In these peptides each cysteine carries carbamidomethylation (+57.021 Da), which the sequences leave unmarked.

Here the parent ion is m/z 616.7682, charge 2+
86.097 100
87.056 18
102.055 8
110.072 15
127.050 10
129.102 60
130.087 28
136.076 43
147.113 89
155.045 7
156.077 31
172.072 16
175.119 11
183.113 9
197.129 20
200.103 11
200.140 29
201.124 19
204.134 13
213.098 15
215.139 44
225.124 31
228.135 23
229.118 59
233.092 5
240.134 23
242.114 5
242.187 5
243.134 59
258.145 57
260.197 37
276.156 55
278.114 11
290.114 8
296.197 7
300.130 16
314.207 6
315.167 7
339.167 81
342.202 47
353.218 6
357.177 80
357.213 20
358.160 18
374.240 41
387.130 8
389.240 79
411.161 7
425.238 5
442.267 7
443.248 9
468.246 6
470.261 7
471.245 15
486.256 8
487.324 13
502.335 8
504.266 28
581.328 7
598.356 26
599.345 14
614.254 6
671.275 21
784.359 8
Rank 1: GNYNLGGEQSGH
Confidence: fairly confident
Modifications: none | Monoisotopic mass: 1231.5218 Da | Cleavages seen: 7 of 11 | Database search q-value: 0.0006 | Source protein: Phosphoglucosamine mutase (glmM, P65704) | Position in protein: 320-331 | Protein's organism: Staphylococcus aureus | Precursor neutral mass: 1231.522 Da | Specificity: one end was not made by the enzyme
Fragment matches:
- 86.097: imm. L/I
- 136.076: imm. Y
- 156.077: y1
- 671.275: y7
- 87.056: imm. N
- 300.130: y3
- 172.072: b2
- 110.072: imm. H
- 213.098: y2
- 784.359: y8
- 102.055: imm. E
- 411.161: y4-NH3
- 155.045: b2-NH3
- 614.254: y6

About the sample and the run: The sample originates from Staphylococcus aureus. Experimental condition: strain: SA191REV (sequence type 239); material: cells; medium: LB. The proteins were cleaved with trypsin. MS used: Q Exactive HF.